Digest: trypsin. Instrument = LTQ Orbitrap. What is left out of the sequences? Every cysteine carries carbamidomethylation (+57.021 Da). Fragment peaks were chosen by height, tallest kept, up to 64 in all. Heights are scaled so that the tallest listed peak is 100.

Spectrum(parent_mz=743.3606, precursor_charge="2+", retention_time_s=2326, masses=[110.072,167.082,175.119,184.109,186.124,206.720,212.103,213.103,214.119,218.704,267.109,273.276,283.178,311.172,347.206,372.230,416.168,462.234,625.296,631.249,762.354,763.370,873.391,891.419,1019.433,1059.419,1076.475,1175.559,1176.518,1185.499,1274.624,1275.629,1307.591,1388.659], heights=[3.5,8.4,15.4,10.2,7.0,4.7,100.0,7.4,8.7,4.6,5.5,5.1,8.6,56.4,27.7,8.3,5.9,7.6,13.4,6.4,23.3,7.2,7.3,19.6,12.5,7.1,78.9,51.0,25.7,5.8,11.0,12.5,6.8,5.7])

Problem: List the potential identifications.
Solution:
1. PNVVGQEHYDTAR [confident]

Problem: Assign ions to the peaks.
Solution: 212.10 b2, 1076.48 y9, 311.17 b3, 1175.56 y10, 347.21 y3, 762.35 y6, 175.12 y1, 625.30 y5, 1275.63 y11+i, 1274.62 y11, 184.11 a2, 214.12 int. NV, 283.18 a3, 462.23 y4, 873.39 y7-H2O, 186.12 int. NV-CO, 1388.66 y12, 267.11 int. EH, 110.07 immonium H

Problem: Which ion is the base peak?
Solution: Ion b2 is the peak at m/z 212.103: the first 2 residues (PN), charge 1+.

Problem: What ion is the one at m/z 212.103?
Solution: Peak at m/z 212.103, assigned b2: the first 2 residues (PN), charge 1+.